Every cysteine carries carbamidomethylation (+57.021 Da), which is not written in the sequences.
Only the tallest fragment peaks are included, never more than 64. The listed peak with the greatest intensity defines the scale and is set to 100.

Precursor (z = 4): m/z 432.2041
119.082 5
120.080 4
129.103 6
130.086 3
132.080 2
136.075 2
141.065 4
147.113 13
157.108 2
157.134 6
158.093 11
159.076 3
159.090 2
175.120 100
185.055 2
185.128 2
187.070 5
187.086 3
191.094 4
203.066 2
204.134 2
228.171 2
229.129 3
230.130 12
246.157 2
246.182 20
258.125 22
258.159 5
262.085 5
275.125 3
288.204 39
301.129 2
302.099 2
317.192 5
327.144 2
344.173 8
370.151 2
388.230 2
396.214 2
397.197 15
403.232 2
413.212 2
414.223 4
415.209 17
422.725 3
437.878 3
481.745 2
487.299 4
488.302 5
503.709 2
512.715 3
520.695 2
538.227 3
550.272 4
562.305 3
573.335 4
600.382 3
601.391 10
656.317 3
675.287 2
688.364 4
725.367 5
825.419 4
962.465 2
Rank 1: LADDPDHHHDAVDIR - almost certain
Modified residues: none; Formula: C72H108N24O26; Calculated mass: 1724.7867 Da; Error: +0.4 ppm; Backbone bonds with an ion: 10 of 14; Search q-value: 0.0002; Protein's organism: Streptomyces rimosus; Stretches of unproven order: L1-A2, P5-D6, A11-V12
Ion assignments: {"y1-H2O": 157.11, "a2": 157.13, "y1-NH3": 158.09, "int(AD-CO)": 159.08, "y1": 175.12, "b2": 185.13, "int(AD)": 187.07, "int(HH)": 275.13, "y2": 288.20, "b8^3": 301.13, "int(ADD)": 302.10, "y3": 403.23, "y7^2": 413.21, "y11^3": 437.88, "y8^2": 481.75, "y9^2": 550.27, "y5": 573.34, "y11^2": 656.32, "y6": 688.36, "y7": 825.42, "y8": 962.47}

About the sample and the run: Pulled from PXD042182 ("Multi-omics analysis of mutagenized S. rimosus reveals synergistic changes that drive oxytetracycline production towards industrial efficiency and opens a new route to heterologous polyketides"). This one is from Streptomyces rimosus subsp. rimosus. Experimental condition: material: cells. The protease here was trypsin. MS/MS acquired on Q Exactive HF. Multiply charged fragments may be listed at their singly charged m/z, since the data were charge-deconvoluted.